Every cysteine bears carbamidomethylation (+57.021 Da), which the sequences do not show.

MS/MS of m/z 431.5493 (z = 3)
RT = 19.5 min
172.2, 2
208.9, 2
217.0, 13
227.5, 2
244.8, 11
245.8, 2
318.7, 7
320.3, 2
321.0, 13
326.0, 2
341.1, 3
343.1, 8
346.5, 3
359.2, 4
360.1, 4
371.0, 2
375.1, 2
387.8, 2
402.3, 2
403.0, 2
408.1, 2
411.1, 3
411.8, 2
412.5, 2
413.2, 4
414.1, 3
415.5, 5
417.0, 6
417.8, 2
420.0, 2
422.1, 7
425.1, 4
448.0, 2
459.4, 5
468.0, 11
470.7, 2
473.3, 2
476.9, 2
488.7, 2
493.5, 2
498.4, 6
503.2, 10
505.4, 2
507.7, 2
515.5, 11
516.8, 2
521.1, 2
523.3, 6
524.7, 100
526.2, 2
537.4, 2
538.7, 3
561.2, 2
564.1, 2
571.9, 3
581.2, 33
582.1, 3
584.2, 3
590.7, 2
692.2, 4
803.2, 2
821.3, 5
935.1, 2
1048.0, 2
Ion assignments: 217.0 a2, 244.8 b2, 341.1 y3, 346.5 y6^2+, 411.1 y7^2+, 468.0 y8^2+ or b8-18^2+, 515.5 y9-18^2+, 524.7 y9^2+, 581.2 y10^2+, 692.2 y6, 821.3 y7
Proposed sequence: MILNETSYHGK
Estimated confidence: 0.99
Runners-up: none in contention
Mods: none
Formula: C56H89N15O18S
Calculated monoisotopic mass: 1291.6231 Da
Matched intensity: 54%
Protein match: Lactaldehyde reductase (C8U37_110110, A0A2T5IK45)
Position in protein: 5-15
Protein's organism: Trichococcus patagoniensis
Residues the ladder does not order: L3-N4, T6-Y8, H9-K11

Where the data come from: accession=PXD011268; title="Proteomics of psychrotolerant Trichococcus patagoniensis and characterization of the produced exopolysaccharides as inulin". Sample origin: Trichococcus patagoniensis. Recorded for this sample: strain: DSM 18806T; material: cells; treatment: growth at 30 °C; extract: French press lysate, in-gel tryptic digest; fraction: gel slice c. The proteins underwent trypsin digestion. These are CID spectra acquired on LTQ Orbitrap. Fragments were measured at unit resolution, so match them within 0.5 m/z.